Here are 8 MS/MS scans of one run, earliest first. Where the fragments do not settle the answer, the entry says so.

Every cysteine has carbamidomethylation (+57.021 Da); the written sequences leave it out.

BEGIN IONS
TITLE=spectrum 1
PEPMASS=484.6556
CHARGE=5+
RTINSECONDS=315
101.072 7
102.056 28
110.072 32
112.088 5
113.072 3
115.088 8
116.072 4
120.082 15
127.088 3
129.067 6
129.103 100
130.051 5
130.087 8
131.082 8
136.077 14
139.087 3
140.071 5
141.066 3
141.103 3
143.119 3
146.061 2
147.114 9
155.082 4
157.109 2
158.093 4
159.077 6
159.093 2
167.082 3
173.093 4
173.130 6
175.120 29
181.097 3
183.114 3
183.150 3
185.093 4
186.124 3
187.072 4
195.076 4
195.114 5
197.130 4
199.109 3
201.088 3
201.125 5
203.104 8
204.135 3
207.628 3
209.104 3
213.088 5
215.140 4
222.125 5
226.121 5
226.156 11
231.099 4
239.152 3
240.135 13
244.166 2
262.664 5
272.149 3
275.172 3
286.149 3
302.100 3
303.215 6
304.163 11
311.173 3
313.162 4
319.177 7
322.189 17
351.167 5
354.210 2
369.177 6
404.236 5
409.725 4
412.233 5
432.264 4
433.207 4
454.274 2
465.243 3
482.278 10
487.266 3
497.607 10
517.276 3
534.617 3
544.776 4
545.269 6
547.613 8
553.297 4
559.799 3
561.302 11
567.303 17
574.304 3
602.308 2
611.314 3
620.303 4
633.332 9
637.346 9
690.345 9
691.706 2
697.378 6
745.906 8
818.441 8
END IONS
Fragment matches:
| m/z | ion |
|---|---|
| 175.120 | y1 +R |
| 304.163 | y2 +E |
| 433.207 | y3 +E |
| 561.302 | y4 +K |
| 690.345 | y5 +E |
| 818.441 | y6 +K |
| 409.725 | y6++ |
| 559.799 | y9++ +NSV |
| 633.332 | y10++ +F |
| 697.378 | y11++ +K |
| 745.906 | y12++ +P |
| 497.607 | y12+++ |
| 574.304 | y14+++ +TE |
| 534.617 | b14+++ |
| 157.109 | y1-H2O |
| 158.093 | y1-NH3 |
| 286.149 | y2-H2O |
| 272.149 | y4-H2O++ |
| 239.152 | b2-H2O |
| 240.135 | b2-NH3 |
| 369.177 | b3-NH3 |
| 185.093 | b3-NH3++ |
| 553.297 | b5-NH3 |
| 101.072 | a1 |
| 487.266 | int(PKFN) |
| 102.056 | E immonium |
| 112.088 | R-NH3 immonium |
| 120.082 | F immonium |
Leading candidate: QKELAETEPKFNSVKEKEER
P(correct): 99%
Calculated monoisotopic mass: 2418.2391 Da; Mass error: +1.1 ppm; Intensity explained: 31%; Organism: Homo sapiens; Neutral mass: 2418.242 Da

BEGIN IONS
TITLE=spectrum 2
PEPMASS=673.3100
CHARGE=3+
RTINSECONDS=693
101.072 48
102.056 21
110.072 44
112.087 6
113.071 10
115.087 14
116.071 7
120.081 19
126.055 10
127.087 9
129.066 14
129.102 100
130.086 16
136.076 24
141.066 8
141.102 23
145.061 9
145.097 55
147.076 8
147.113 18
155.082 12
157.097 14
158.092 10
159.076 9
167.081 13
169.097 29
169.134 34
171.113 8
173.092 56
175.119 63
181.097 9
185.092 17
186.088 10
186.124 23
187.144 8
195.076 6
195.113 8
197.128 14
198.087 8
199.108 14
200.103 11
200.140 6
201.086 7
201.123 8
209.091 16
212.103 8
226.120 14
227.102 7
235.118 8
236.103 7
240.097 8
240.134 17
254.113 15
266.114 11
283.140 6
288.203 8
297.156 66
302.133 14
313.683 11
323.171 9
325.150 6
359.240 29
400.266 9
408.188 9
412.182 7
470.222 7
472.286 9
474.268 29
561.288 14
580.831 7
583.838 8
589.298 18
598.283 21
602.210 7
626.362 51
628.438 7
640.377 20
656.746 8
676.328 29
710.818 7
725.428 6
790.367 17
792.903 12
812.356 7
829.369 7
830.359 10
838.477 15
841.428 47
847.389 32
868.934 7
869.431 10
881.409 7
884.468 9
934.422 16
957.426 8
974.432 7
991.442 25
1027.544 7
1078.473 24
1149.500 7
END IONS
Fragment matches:
| m/z | ion |
|---|---|
| 175.119 | y1 +R |
| 288.203 | y2 +I |
| 359.240 | y3 +A |
| 474.268 | y4 +D |
| 589.298 | y5 +D |
| 676.328 | y6 +S |
| 790.367 | y7 +N |
| 847.389 | y8 +G |
| 934.422 | y9 +S |
| 991.442 | y10 +G |
| 1078.473 | y11 +S |
| 1149.500 | y12 +A |
| 710.818 | y15++ +PSS |
| 173.092 | b2 +TA |
| 302.133 | b3 +E |
| 470.222 | b5 +PA |
| 598.283 | b6 +Q |
| 158.092 | y1-NH3 |
| 829.369 | y8-H2O |
| 830.359 | y8-NH3 |
| 155.082 | b2-H2O |
| 145.097 | a2 |
| 297.156 | int(PAQ) |
| 101.072 | Q immonium |
| 102.056 | E immonium |
| 112.087 | R-NH3 immonium |
Leading candidate: TAEPAQPSSASGSGNSDDAIR
P(correct): 99%
Calculated monoisotopic mass: 2016.8985 Da; Mass error: +4.8 ppm; Intensity explained: 38%; Organism: Homo sapiens; Neutral mass: 2016.908 Da

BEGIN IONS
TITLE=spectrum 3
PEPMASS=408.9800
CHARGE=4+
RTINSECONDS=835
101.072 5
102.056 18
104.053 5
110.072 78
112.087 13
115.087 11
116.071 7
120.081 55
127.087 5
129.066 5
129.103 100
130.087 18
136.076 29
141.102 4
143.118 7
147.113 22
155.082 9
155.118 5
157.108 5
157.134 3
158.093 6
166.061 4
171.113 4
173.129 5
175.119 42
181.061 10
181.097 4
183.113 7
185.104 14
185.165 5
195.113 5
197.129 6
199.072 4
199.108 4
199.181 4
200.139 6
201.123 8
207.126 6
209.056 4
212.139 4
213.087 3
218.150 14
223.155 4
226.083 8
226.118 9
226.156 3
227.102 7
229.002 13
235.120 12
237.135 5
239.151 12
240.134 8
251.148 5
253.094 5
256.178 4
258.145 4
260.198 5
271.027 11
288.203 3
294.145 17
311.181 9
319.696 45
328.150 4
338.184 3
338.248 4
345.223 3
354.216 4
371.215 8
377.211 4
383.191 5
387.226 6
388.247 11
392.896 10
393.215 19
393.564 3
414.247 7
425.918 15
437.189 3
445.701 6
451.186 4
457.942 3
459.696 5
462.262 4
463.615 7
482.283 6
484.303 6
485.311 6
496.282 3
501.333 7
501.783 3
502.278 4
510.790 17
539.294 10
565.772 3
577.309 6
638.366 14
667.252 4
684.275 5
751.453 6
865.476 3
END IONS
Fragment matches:
| m/z | ion |
|---|---|
| 175.119 | y1 +R |
| 388.247 | y3 +GR |
| 130.087 | y3+++ |
| 501.333 | y4 +L |
| 319.696 | y5++ +H |
| 377.211 | y6++ +D |
| 462.262 | y8++ +GI |
| 510.790 | y9++ +P |
| 392.896 | y10+++ +R |
| 638.366 | y11++ +V |
| 425.918 | y11+++ |
| 463.615 | y12+++ +L |
| 157.108 | y1-H2O |
| 158.093 | y1-NH3 |
| 371.215 | y3-NH3 |
| 484.303 | y4-NH3 |
| 311.181 | y5-NH3++ |
| 501.783 | y9-H2O++ |
| 502.278 | y9-NH3++ |
| 102.056 | a1 |
| 383.191 | int(PGID) |
| 110.072 | H immonium |
| 112.087 | R-NH3 immonium |
Leading candidate: EN(deam)LVRPGIDHLGRR
P(correct): 75%
Also possible: ENLVRPGIDHLGRR selected as M+1 (prob. 25%)
Either deamidation, or the instrument picked a heavier isotope.
Organism: Homo sapiens; Neutral mass: 1631.891 Da

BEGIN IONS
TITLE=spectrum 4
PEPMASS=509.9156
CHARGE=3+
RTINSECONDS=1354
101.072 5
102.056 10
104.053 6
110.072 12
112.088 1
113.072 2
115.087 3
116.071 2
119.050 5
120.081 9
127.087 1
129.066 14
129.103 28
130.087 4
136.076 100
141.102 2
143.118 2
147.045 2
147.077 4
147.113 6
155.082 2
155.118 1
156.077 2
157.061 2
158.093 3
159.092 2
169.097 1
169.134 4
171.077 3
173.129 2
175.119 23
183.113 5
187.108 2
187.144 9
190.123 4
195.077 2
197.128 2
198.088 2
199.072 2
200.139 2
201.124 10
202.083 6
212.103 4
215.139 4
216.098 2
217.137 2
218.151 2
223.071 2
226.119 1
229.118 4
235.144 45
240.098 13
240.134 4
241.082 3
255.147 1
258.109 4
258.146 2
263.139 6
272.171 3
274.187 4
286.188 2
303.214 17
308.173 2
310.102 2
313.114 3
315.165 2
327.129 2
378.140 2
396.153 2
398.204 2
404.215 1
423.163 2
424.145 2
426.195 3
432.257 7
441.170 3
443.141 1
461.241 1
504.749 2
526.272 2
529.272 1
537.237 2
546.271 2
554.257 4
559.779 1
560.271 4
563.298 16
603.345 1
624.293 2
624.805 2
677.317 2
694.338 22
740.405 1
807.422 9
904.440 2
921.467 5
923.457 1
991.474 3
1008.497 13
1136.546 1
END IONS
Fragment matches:
| m/z | ion |
|---|---|
| 175.119 | y1 +R |
| 303.214 | y2 +K |
| 432.257 | y3 +E |
| 563.298 | y4 +M |
| 694.338 | y5 +M |
| 807.422 | y6 +L |
| 404.215 | y6++ |
| 921.467 | y7 +N |
| 461.241 | y7++ |
| 1008.497 | y8 +S |
| 504.749 | y8++ |
| 1136.546 | y9 +Q |
| 263.139 | b2 +YV |
| 677.317 | b11++ |
| 158.093 | y1-NH3 |
| 286.188 | y2-NH3 |
| 546.271 | y4-NH3 |
| 904.440 | y7-NH3 |
| 991.474 | y8-NH3 |
| 559.779 | y9-H2O++ |
| 560.271 | y9-NH3++ |
| 624.293 | y10-H2O++ |
| 235.144 | a2 |
| 198.088 | int(QS-H2O) |
| 201.124 | int(VE-CO) |
| 202.083 | int(SN) |
| 216.098 | int(QS) |
| 229.118 | int(VE) |
| 240.098 | int(EQ-H2O) |
| 240.134 | int(EK-H2O) |
| 258.109 | int(EQ) |
| 258.146 | int(EK) |
| 315.165 | int(SNL) |
| 101.072 | Q immonium |
| 102.056 | E immonium |
| 104.053 | M immonium |
| 112.088 | R-NH3 immonium |
| 136.076 | Y immonium |
Leading candidate: YVEQSNLMMEKR
P(correct): 99%
Calculated monoisotopic mass: 1526.7221 Da; Mass error: +1.9 ppm; Intensity explained: 64%; Organism: Homo sapiens; Neutral mass: 1526.725 Da

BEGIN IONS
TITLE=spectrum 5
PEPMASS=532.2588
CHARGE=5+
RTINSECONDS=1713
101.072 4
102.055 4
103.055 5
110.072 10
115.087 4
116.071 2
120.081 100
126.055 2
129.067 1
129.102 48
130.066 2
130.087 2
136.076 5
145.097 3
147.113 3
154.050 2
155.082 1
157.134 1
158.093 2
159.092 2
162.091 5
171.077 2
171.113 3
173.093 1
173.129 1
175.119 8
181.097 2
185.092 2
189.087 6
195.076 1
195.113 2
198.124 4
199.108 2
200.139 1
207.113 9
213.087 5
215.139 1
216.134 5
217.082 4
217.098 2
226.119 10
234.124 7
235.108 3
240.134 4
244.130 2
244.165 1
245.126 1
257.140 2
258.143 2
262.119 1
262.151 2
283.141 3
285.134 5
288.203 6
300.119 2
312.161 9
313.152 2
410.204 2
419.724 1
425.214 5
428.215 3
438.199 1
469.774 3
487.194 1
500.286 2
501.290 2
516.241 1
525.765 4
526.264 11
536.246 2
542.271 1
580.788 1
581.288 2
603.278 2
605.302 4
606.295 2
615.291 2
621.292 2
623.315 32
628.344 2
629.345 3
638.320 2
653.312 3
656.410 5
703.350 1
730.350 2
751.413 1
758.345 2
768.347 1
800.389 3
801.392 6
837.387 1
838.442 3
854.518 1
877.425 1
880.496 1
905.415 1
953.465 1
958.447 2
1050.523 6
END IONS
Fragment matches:
| m/z | ion |
|---|---|
| 175.119 | y1 +R |
| 262.151 | y2 +S |
| 425.214 | y3 +Y |
| 526.264 | y4 +T |
| 623.315 | y5 +P |
| 312.161 | y5++ |
| 751.413 | y6 +K |
| 838.442 | y7 +S |
| 419.724 | y7++ |
| 953.465 | y8 +D |
| 1050.523 | y9 +P |
| 525.765 | y9++ |
| 638.320 | y11++ +PQ |
| 235.108 | b2 +FS |
| 621.292 | b5 +EEK |
| 768.347 | b6 +F |
| 905.415 | b7 +H |
| 158.093 | y1-NH3 |
| 245.126 | y2-NH3 |
| 605.302 | y5-H2O |
| 606.295 | y5-NH3 |
| 580.788 | y10-H2O++ |
| 581.288 | y10-NH3++ |
| 217.098 | b2-H2O |
| 603.278 | b5-H2O |
| 207.113 | a2 |
| 877.425 | a7 |
| 171.113 | int(PT-CO) |
| 181.097 | int(PT-H2O) |
| 185.092 | int(PD-CO) |
| 189.087 | int(SE-CO) |
| 198.124 | int(PQ-CO) |
| 199.108 | int(PT) |
| 213.087 | int(PD) |
| 216.134 | int(SK) |
| 217.082 | int(SE) |
| 226.119 | int(PQ) |
| 240.134 | int(EK-H2O) |
| 244.130 | int(DK) |
| 257.140 | int(FH-CO) |
| 258.143 | int(EK) |
| 285.134 | int(FH) |
| 300.119 | int(PDS) |
| 428.215 | int(SDKP) |
| 438.199 | int(PQPD) |
| 487.194 | int(HFSD) |
| 542.271 | int(EKFH) |
| 101.072 | Q immonium |
| 102.055 | E immonium |
| 110.072 | H immonium |
| 120.081 | F immonium |
| 136.076 | Y immonium |
Leading candidate: FSEEKFHFSDKPQPDSKPTYSR
P(correct): 99%
Calculated monoisotopic mass: 2656.2558 Da; Mass error: +0.7 ppm; Intensity explained: 66%; Organism: Homo sapiens; Neutral mass: 2656.258 Da

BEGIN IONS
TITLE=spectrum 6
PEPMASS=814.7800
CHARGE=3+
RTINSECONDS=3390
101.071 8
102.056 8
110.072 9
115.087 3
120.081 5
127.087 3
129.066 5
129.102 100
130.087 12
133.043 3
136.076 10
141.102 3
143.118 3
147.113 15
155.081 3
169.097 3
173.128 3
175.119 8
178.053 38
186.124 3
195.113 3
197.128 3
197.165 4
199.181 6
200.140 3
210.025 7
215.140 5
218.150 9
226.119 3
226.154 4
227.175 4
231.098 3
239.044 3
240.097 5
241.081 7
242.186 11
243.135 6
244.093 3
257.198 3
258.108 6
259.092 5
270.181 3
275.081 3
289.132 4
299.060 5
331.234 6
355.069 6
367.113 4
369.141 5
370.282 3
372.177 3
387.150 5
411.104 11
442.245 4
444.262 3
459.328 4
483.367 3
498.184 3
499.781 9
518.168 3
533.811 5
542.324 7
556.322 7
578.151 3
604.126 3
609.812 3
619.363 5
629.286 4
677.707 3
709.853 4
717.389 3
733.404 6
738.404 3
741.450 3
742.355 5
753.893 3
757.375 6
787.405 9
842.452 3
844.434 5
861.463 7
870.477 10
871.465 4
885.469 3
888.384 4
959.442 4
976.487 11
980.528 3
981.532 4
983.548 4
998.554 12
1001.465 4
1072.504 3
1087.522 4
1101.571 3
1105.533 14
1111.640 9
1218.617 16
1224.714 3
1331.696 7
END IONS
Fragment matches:
| m/z | ion |
|---|---|
| 147.113 | y1 +K |
| 218.150 | y2 +A |
| 331.234 | y3 +L |
| 459.328 | y4 +K |
| 619.363 | y5 +C |
| 733.404 | y6 +N |
| 861.463 | y7 +Q |
| 976.487 | y8 +D |
| 1105.533 | y9 +E |
| 1218.617 | y10 +L |
| 609.812 | y10++ |
| 1331.696 | y11 +I |
| 242.186 | b2 +LK |
| 370.282 | b3 +K |
| 483.367 | b4 +L |
| 741.450 | b6 +EE |
| 998.554 | b8 +EQ |
| 499.781 | b8++ |
| 1111.640 | b9 +I |
| 556.322 | b9++ |
| 1224.714 | b10 +I |
| 129.102 | y1-H2O |
| 130.087 | y1-NH3 |
| 200.140 | y2-H2O |
| 844.434 | y7-NH3 |
| 1087.522 | y9-H2O |
| 981.532 | b8-NH3 |
| 369.141 | int(EEQ-H2O) |
| 372.177 | int(LEE) |
| 387.150 | int(EEQ) |
| 518.168 | int(DQNC) |
| 101.071 | Q immonium |
| 102.056 | E immonium |
| 133.043 | C(cam) immonium |
Leading candidate: LKKLEEEQIILEDQNCKLAK
P(correct): 99%
Calculated monoisotopic mass: 2441.3200 Da; Mass error: -0.7 ppm; Intensity explained: 50%; Organism: Homo sapiens; Neutral mass: 2441.318 Da

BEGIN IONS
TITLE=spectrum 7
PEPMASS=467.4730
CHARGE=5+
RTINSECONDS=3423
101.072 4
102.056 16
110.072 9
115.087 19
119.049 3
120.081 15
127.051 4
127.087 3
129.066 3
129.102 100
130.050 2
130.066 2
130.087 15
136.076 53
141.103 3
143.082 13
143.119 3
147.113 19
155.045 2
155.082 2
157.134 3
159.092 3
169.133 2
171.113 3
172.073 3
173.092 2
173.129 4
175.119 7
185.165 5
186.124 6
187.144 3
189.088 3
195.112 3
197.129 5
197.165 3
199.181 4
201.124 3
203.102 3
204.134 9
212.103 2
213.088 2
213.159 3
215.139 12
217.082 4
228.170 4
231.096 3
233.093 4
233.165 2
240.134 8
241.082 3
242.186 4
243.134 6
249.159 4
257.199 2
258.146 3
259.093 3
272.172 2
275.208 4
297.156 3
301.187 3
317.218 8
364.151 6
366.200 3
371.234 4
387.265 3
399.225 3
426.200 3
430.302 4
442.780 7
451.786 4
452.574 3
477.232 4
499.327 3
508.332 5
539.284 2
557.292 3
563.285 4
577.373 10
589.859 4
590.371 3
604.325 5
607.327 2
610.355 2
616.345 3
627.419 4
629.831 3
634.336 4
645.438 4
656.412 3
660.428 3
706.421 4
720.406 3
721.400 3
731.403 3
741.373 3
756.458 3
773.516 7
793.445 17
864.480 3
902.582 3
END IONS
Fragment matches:
| m/z | ion |
|---|---|
| 147.113 | y1 +K |
| 275.208 | y2 +K |
| 645.438 | y5 +EKL |
| 773.516 | y6 +K |
| 387.265 | y6++ |
| 451.786 | y7++ +E |
| 508.332 | y8++ +L |
| 589.859 | y9++ +Y |
| 228.170 | b2 +VK |
| 129.102 | y1-H2O |
| 130.087 | y1-NH3 |
| 257.199 | y2-H2O |
| 627.419 | y5-H2O |
| 442.780 | y7-H2O++ |
| 499.327 | y8-H2O++ |
| 102.056 | E immonium |
| 136.076 | Y immonium |
Leading candidate: VKLEGKELEEYLEKEKLKK
P(correct): 90%
Calculated monoisotopic mass: 2332.3254 Da; Mass error: +1.4 ppm; Intensity explained: 42%; Organism: Homo sapiens; Neutral mass: 2332.329 Da

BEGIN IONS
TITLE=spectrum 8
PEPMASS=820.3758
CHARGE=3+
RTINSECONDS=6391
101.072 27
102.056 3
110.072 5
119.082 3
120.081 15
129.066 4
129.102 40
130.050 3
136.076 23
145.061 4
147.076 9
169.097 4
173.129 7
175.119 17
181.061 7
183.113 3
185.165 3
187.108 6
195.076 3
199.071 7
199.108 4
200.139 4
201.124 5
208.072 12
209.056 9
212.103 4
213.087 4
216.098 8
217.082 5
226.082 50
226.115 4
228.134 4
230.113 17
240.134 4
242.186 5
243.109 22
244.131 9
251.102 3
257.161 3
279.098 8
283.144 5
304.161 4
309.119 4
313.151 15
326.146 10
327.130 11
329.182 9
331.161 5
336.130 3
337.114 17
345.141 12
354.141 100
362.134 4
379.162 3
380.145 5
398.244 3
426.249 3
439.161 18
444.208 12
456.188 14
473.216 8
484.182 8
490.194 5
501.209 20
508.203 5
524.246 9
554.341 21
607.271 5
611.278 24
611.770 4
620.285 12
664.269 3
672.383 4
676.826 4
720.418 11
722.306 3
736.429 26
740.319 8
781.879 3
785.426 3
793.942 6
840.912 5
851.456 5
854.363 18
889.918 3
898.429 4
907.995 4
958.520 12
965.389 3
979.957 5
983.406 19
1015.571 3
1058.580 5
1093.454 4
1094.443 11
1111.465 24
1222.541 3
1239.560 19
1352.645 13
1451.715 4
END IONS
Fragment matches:
| m/z | ion |
|---|---|
| 175.119 | y1 +R |
| 304.161 | y2 +E |
| 524.246 | y4 +GY |
| 611.278 | y5 +S |
| 740.319 | y6 +E |
| 854.363 | y7 +N |
| 983.406 | y8 +E |
| 1111.465 | y9 +Q |
| 1239.560 | y10 +K |
| 620.285 | y10++ |
| 1352.645 | y11 +I |
| 676.826 | y11++ |
| 1451.715 | y12 +V |
| 840.912 | y14++ +TQ |
| 898.429 | y15++ +D |
| 979.957 | y16++ +Y |
| 226.082 | b2 +(pyro)-QN |
| 354.141 | b3 +Q |
| 501.209 | b4 +F |
| 664.269 | b5 +Y |
| 722.306 | y6-H2O |
| 965.389 | y8-H2O |
| 1093.454 | y9-H2O |
| 1094.443 | y9-NH3 |
| 1222.541 | y10-NH3 |
| 611.770 | y10-NH3++ |
| 781.879 | y13-NH3++ |
| 889.918 | y15-NH3++ |
| 208.072 | b2-H2O |
| 209.056 | b2-NH3 |
| 336.130 | b3-H2O |
| 337.114 | b3-NH3 |
| 484.182 | b4-NH3 |
| 326.146 | a3 |
| 473.216 | a4 |
| 145.061 | int(SG) |
| 199.071 | int(DT-H2O) |
| 200.139 | int(QV-CO) |
| 212.103 | int(TQ-H2O) |
| 217.082 | int(DT) |
| 228.134 | int(QV) |
| 230.113 | int(TQ) |
| 242.186 | int(IK) |
| 243.109 | int(NQ) |
| 251.102 | int(YD-CO) |
| 257.161 | int(KQ) |
| 279.098 | int(YD) |
| 327.130 | int(DTQ-H2O) |
| 329.182 | int(TQV) |
| 345.141 | int(DTQ) |
| 362.134 | int(YDT-H2O) |
| 380.145 | int(YDT) |
| 444.208 | int(DTQV) |
| 508.203 | int(YDTQ) |
| 101.072 | Q immonium |
| 102.056 | E immonium |
| 120.081 | F immonium |
| 136.076 | Y immonium |
Leading candidate: (pyro)-QNQFYDTQVIKQENESGYER
P(correct): 99%
Calculated monoisotopic mass: 2458.1037 Da; Mass error: +0.8 ppm; Intensity explained: 68%; Organism: Homo sapiens; Neutral mass: 2458.106 Da

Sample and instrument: The sample was prepared from Homo sapiens. The sample: material: peripheral blood mononuclear cells; treatment: inflammatory stimulation; extract: nuclear proteins; method: Q Exactive LC-MS/MS. Protease used: trypsin. Spectra were acquired by HCD fragmentation.